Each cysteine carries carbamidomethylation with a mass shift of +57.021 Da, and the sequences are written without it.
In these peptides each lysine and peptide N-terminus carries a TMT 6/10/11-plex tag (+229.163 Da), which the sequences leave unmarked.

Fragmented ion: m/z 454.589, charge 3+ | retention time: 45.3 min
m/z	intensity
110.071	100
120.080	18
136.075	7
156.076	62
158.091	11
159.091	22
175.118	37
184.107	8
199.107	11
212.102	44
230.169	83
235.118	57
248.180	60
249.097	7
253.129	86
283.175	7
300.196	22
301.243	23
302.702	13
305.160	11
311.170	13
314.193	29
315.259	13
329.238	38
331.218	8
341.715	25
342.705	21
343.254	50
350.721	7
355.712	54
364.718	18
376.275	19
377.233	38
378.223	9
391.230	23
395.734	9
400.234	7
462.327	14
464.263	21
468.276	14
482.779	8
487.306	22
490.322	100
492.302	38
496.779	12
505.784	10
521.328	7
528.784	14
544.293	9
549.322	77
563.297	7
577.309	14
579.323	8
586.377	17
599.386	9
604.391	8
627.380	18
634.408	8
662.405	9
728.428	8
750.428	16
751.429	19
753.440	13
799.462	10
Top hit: LFHTAPNVPH
Confidence: 0.99
Next best: -
Calculated monoisotopic mass: 1360.7455 Da; Intensity explained: 54%; Backbone bonds with an ion: 8 of 9; Cleavage: one end was not made by the enzyme; Stretches of unproven order: P6-N7
Fragment ions:
y_1 156.076
y_2 253.129
y_5 563.297
b_1 343.254
b_2 490.322
b_3 627.380
b_3(2+) 314.193
b_4 728.428
b_4(2+) 364.718
b_5 799.462
b_5(2+) 400.234
b_7(2+) 505.784
y_2-18 235.118
b_4-18(2+) 355.712
b_5-18(2+) 391.230
b_7-18(2+) 496.779
a_1 315.259
a_2 462.327
a_3 599.386
int. PN-28 184.107
int. PN 212.102
int. PNV 311.170
Imm-H 110.071
Imm-F 120.080
cleaved tag 230.169

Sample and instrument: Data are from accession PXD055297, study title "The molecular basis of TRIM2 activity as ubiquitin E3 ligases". Species in the dataset: Homo sapiens and Mus musculus. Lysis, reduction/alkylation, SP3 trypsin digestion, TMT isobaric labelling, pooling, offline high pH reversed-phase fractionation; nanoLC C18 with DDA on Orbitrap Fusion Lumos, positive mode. The sample was digested using trypsin. Frag. method: HCD.